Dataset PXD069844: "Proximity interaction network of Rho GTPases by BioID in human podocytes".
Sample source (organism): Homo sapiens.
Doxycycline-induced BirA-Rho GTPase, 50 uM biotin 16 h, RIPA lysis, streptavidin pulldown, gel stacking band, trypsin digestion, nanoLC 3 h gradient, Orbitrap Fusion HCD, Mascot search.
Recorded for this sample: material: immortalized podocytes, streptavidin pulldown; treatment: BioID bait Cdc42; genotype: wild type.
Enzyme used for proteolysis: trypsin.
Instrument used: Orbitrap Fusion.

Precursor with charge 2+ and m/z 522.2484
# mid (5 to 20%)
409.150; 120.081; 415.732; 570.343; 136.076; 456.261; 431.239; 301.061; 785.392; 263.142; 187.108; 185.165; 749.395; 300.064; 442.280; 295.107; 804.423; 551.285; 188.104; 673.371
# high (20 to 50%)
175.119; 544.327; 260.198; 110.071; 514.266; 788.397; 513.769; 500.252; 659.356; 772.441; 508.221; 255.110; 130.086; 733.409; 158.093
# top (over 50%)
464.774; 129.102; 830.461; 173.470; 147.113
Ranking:
- [Formyl]-EHNVFQNK: possible, 50%
- other: possible, 50%
Neutral mass: 1042.482 Da
Assigned peaks:
immonium H 110.071
immonium F 120.081
y(1)-H2O 129.102
y(1)-NH3 130.086
y(1) 147.113
b(2) 295.107
b(3) 409.150
b(4) 508.221
y(6) 749.395